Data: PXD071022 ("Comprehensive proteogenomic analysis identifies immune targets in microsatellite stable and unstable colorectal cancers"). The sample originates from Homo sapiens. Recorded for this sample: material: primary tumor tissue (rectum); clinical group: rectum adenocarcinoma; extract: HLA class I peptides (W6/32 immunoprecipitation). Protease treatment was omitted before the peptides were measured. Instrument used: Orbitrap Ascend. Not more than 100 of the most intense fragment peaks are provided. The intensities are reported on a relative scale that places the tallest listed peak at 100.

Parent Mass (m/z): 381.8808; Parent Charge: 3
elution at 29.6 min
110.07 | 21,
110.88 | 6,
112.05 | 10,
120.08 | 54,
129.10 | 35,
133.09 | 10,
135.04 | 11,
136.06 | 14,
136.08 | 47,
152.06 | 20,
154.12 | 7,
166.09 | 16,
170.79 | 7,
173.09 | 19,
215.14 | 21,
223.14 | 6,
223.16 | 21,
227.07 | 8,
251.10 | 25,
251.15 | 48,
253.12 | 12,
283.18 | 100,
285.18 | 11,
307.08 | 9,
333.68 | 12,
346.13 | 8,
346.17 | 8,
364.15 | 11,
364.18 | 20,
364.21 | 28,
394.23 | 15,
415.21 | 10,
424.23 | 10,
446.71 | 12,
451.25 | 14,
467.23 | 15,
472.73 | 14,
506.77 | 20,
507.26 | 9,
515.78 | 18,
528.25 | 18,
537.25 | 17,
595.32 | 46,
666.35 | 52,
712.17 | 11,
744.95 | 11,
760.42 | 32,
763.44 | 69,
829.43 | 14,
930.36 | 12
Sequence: LENHRIKSF (high)
Mods: none
Monoisotopic mass: 1142.6196 Da
Share of listed intensity explained: 19%
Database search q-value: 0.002
Protein: Importin subunit alpha-4 (KPNA3, O00505)
Residues: 7-15
Residues whose order the peaks leave open: H4-K7
Identified fragments:
- 166.09: y1
- 253.12: y2
- 394.23: y6^2+
- 451.25: y7^2+
- 515.78: y8^2+
- 506.77: y8-H2O^2+
- 507.26: y8-NH3^2+
- 215.14: a2
- 110.07: imm(H)
- 120.08: imm(F)